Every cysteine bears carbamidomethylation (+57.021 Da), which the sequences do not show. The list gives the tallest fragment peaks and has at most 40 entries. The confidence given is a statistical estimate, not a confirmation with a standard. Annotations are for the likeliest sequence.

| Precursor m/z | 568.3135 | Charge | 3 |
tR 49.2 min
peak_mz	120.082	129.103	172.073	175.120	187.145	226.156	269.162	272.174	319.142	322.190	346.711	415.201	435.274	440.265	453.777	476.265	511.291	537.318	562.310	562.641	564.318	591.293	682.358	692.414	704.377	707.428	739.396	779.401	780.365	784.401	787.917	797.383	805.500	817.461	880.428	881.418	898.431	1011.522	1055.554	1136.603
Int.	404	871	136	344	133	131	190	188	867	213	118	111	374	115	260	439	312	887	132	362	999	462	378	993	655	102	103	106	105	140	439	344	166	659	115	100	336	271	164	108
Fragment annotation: 175.120 = y1, 322.190 = y2, 435.274 = y3, 564.318 = y4, 692.414 = y5, 346.711 = y5^2, 805.500 = y6, 453.777 = y7^2, 511.291 = y8^2, 1136.603 = y9, 739.396 = y12^2, 787.917 = y13^2, 226.156 = b2, 682.358 = b6, 797.383 = b7, 898.431 = b8, 1011.522 = b9, 779.401 = y13-NH3^2, 780.365 = b7-NH3, 880.428 = b8-H2O, 562.310 = precursor-H2O^3, 562.641 = precursor-NH3^3, 120.082 = F immonium
Best candidate: KPNNLN[Deamidated]DTIKELFR, 0.95
Modified residues: deamidation on N6 | Elemental formula: C75H123N21O24 | Precursor error: +8.0 ppm | Matched intensity: 53%

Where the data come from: Material from Homo sapiens was analysed. The sample was digested using trypsin. Ions fragmented via HCD.